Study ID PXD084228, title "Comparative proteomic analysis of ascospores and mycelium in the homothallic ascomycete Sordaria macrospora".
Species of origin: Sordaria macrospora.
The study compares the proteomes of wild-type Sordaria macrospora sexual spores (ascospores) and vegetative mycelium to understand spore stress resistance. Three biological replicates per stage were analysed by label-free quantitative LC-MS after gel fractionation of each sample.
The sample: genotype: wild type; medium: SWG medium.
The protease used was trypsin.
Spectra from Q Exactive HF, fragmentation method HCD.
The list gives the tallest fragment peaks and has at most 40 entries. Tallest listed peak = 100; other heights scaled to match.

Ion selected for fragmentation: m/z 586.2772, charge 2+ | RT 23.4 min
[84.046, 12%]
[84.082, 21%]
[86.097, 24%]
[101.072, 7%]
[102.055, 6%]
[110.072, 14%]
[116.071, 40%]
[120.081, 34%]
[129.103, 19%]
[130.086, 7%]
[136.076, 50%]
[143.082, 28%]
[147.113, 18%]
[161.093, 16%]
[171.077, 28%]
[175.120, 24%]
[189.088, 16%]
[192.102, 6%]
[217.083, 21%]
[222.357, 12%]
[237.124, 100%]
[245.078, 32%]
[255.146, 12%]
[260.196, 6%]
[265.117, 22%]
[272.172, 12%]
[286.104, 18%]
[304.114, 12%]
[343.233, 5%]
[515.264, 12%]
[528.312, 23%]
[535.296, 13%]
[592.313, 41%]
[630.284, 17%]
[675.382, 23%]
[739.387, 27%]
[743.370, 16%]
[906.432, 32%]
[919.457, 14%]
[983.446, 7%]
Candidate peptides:
- STDEFGGAM(ox)LK - 0.90
Calculated monoisotopic mass: 1170.5227 Da | Precursor mass error: +14.6 ppm | Explained intensity: 46% | Bonds covered: 7 of 10 | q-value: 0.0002 | Source protein: 26S proteasome regulatory subunit 6A (SMACR_07333, A0A8S8ZH55) | Residues: 408-418 | Species: Sordaria macrospora | Precursor neutral mass: 1170.540 Da | Residues the ladder does not order: S1-T2, G7-M9
Identified fragments: Imm-E-H2O = 84.046; Imm-K-NH3 = 84.082; Imm-L/I = 86.097; Imm-E = 102.055; Imm-F = 120.081; y1-H2O = 129.103; y1-NH3 = 130.086; y1 = 147.113; a2 = 161.093; b2-H2O = 171.077; b2 = 189.088; y2 = 260.196; b3-H2O = 286.104; b3 = 304.114; y3-CH4SO = 343.233; y6-CH4SO = 528.312; y5 = 535.296; y6 = 592.313; y7-CH4SO = 675.382; y7 = 739.387; y9-CH4SO = 919.457; y9 = 983.446